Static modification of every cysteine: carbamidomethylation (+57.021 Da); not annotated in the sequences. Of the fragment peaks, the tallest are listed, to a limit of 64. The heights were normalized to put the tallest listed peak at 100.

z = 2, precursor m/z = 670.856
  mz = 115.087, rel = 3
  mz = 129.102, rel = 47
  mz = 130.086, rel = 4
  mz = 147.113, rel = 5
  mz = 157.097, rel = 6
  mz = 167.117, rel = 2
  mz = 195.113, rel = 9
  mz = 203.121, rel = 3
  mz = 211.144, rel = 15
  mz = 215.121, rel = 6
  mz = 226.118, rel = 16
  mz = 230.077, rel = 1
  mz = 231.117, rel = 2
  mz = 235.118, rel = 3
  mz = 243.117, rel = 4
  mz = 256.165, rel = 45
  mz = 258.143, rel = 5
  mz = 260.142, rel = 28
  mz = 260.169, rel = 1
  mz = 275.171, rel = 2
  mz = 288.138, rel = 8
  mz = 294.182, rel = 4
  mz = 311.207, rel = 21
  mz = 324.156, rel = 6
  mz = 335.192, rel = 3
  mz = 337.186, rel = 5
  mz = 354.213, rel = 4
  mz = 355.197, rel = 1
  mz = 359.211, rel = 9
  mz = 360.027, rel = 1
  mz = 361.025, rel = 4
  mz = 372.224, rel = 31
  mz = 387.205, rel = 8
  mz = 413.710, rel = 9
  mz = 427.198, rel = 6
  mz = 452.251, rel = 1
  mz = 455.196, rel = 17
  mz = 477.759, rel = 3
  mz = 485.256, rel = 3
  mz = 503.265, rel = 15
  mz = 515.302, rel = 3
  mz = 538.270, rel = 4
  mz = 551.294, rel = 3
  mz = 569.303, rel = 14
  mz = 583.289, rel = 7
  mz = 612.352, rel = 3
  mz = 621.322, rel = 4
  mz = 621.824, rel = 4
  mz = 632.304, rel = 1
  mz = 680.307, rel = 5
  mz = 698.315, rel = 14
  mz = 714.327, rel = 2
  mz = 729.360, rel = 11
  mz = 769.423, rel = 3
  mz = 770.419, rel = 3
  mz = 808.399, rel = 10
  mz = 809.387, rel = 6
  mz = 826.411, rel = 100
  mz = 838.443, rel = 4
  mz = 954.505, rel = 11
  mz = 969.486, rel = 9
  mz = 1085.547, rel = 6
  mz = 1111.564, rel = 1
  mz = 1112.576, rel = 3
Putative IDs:
* VGVMKPPEMPQK	secure
Chemical formula: C59H101N15O16S2
Theoretical neutral mass: 1339.6992 Da
Matched intensity: 78%
Bond coverage: 11 of 11
From protein: Forkhead box protein R2 (FOXR2, Q6PJQ5)
Residues: 51-62
Measured neutral mass: 1339.697 Da
Stretches of unproven order: none
Explained peaks:
147.113 → y1 +K
275.171 → y2 +Q
372.224 → y3 +P
503.265 → y4 +M
632.304 → y5 +E
729.360 → y6 +P
826.411 → y7 +P
413.710 → y7²⁺
954.505 → y8 +K
477.759 → y8²⁺
1085.547 → y9 +M
621.322 → y11²⁺ +GV
157.097 → b2 +VG
256.165 → b3 +V
387.205 → b4 +M
515.302 → b5 +K
612.352 → b6 +P
838.443 → b8 +PE
969.486 → b9 +M
130.086 → y1-NH3
258.143 → y2-NH3
354.213 → y3-H2O
355.197 → y3-NH3
485.256 → y4-H2O
808.399 → y7-H2O
809.387 → y7-NH3
129.102 → a2
359.211 → a4
167.117 → int(PP-CO)
195.113 → int(PP)
203.121 → int(VM-CO)
226.118 → int(PQ)
231.117 → int(VM)
260.142 → int(MK)
288.138 → int(GVM)
324.156 → int(PPE)
452.251 → int(KPPE)
455.196 → int(PPEM)
680.307 → int(PPEMPQ)
621.824 → y11²⁺ isotope

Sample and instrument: In terms of species, the sample is from Homo sapiens. The peptides come from proteins digested with trypsin. Peptide fragmentation: HCD.